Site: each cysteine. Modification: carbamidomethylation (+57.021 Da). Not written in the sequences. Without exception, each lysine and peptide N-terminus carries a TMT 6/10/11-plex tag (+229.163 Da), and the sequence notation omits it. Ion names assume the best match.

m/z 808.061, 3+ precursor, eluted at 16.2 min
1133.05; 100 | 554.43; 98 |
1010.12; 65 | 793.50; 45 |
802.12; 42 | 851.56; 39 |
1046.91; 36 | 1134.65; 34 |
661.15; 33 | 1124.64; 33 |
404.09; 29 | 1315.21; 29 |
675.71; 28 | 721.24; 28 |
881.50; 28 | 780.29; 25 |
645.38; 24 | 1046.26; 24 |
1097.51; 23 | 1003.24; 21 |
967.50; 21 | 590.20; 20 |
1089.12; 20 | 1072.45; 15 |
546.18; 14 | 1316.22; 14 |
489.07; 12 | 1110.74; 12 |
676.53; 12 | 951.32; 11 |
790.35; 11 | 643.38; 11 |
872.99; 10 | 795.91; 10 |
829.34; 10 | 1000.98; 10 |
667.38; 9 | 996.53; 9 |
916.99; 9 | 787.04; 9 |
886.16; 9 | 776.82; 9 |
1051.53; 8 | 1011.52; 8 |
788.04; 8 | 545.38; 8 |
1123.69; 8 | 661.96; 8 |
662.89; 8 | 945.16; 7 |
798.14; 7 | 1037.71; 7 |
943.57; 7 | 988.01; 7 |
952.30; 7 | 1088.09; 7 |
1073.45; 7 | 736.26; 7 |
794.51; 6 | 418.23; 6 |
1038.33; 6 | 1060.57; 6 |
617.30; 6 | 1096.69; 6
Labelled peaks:
404.09	y4
721.24	y7
951.32	y9
554.43	y10(2+)
675.71	y12(2+)
881.50	y17(2+)
916.99	y18(2+)
967.50	y19(2+)
645.38	y19(3+)
1003.24	y20(2+)
1046.91	y21(2+)
418.23	b2
489.07	b3
590.20	b4
661.15	b5
829.34	b7
943.57	b9
1072.45	b10
736.26	b13(2+)
787.04	b14(2+)
851.56	b15(2+)
1010.12	b18(2+)
1060.57	b19(2+)
1089.12	b20(2+)
1124.64	b21(2+)
1000.98	b18-H2O(2+)
1051.53	b19-H2O(2+)
802.12	parent-H2O(3+)
661.96	b5 M+1
952.30	y9 M+1
1073.45	b10 M+1
Suggested sequence: TSATAPAGGEQDRTESTETGAR
Match confidence: 99%
Modifications: only the fixed ones | Chemical formula: C93[13C]4H161N30[15N]O41 | Explained intensity: 58% | Source protein: Voltage-dependent N-type calcium channel subunit alpha-1B (Cacna1b, O55017) | Residues: 860-881 | Order not shown by the fragments: P6-A7, Q11-D12, S16-E18

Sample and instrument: The study's record names Homo sapiens and Mus musculus. Proteins were proteolysed with trypsin. Fragmentation: CID. Fragment tolerance: 0.5 m/z.